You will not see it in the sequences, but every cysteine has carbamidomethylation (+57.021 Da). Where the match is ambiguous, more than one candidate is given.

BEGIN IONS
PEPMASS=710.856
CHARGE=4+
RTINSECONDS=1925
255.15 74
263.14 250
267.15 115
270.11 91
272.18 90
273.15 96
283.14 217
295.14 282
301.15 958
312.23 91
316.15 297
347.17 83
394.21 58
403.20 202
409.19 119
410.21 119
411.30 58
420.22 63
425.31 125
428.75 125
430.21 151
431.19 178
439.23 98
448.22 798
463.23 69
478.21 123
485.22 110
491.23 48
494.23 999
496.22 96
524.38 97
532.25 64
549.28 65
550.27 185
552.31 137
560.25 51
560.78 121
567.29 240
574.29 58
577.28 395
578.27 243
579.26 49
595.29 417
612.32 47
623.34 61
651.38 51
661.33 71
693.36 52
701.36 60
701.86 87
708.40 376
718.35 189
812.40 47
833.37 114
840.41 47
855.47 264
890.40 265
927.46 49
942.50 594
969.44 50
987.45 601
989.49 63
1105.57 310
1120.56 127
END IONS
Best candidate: VLVDANLGWFHQTASTLPGDGSNLGDR - fairly confident, 90%
Chemical formula: C124H190N36O41
Theoretical neutral mass: 2839.3889 Da
Intensity explained: 33%
Measured neutral mass: 2839.395 Da
Marked peaks:
mz,ion
270.11,int. PGD
283.14,int. QTA-H2O
301.15,int. QTA
312.23,b3
347.17,y3
485.22,y10-H2O(2+)
494.23,y10(2+)
574.29,y5
661.33,y6
718.35,y7
833.37,y8
890.40,y9
969.44,y10-H2O
987.45,y10

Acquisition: Sampled organism(s): Myxococcus xanthus DK 1622. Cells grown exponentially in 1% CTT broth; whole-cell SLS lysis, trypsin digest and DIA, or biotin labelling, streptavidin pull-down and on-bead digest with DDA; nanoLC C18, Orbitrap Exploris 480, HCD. The sample: strain: DK1622 background; material: cells. Digestion: trypsin. Instrument: Orbitrap Exploris 480 (fragmentation by HCD).